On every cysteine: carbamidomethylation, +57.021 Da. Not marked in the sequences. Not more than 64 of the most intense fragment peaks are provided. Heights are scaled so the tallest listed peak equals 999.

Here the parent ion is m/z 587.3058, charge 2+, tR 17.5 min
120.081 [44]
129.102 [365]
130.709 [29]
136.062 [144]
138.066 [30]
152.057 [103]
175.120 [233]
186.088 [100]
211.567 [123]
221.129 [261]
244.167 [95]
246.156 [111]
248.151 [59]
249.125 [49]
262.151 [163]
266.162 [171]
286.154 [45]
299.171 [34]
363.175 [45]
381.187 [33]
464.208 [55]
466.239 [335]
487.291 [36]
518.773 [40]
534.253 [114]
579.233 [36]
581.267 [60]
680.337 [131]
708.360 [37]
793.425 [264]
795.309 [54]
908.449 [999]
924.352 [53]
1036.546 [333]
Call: HKDIVDYQR 0.99
Mods: none; Monoisotopic mass: 1172.5938 Da; Mass error: +2.7 ppm; Intensity explained: 58%; Source protein: Oxygen-dependent coproporphyrinogen-III oxidase (hemF, Q57BW7); Location: 178-186; Species: Brucella abortus; Measured neutral mass: 1172.597 Da; Stretches of unproven order: Y7-Q8
Assigned peaks:
* 175.120 = y1
* 248.151 = b2-H2O
* 266.162 = b2
* 286.154 = y2-NH3
* 363.175 = b3-H2O
* 381.187 = b3
* 466.239 = y3
* 518.773 = y8²⁺
* 581.267 = y4
* 680.337 = y5
* 708.360 = b6
* 793.425 = y6
* 908.449 = y7
* 1036.546 = y8

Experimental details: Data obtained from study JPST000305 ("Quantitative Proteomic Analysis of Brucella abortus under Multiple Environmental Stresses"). In terms of species, the sample is from Brucella abortus. Recorded for this sample: strain: 104-M; material: cells. Proteolysis was carried out with trypsin. Data were collected on Q Exactive.